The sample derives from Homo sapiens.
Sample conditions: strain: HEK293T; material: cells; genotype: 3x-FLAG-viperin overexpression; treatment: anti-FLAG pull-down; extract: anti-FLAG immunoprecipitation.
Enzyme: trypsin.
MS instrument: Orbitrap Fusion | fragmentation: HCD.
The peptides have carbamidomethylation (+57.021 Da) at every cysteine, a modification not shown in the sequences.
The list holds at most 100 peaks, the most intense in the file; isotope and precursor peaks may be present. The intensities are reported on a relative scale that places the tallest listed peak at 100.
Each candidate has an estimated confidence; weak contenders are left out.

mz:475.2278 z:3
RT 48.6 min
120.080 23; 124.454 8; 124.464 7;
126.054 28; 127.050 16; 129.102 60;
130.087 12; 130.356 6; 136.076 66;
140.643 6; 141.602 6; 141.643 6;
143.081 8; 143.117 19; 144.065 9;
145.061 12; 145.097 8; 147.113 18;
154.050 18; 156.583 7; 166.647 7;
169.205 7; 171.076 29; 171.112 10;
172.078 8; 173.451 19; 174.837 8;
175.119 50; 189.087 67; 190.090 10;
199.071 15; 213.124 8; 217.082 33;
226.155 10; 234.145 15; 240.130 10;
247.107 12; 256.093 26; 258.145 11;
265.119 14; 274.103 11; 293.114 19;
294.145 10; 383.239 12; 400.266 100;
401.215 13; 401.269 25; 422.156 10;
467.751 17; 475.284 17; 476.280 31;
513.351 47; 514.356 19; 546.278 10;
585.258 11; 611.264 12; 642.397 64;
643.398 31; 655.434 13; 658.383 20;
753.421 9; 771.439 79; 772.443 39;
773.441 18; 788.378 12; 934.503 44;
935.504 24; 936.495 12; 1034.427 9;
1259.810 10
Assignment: SEGSEYEEIPKR
Est. probability: 0.85
Next best: SEGSEYEELPKR - 0.10
Modified residues: none
Chemical formula: C60H94N16O24
Calculated monoisotopic mass: 1422.6627 Da
Precursor mass error: -0.8 ppm
Matched intensity: 61%
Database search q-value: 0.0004
Observed mass: 1422.662 Da
Peak identities (top candidate): internal-GS-H2O = 127.050, imm. Y = 136.076, internal-GS = 145.061, y1 = 175.119, a2 = 189.087, a2 M+1 = 190.090, b2-H2O = 199.071, b2 = 217.082, internal-PK = 226.155, b3-H2O = 256.093, internal-EY-CO = 265.119, b3 = 274.103, internal-EY = 293.114, y3-NH3 = 383.239, y3 = 400.266, y3 M+1 = 401.269, internal-EYE = 422.156, y7++ = 467.751, y4 = 513.351, y4 M+1 = 514.356, y5 = 642.397, y5 M+1 = 643.398, y6-H2O = 753.421, y6 = 771.439, y6 M+1 = 772.443, y6 M+2 = 773.441, y7 = 934.503, y7 M+1 = 935.504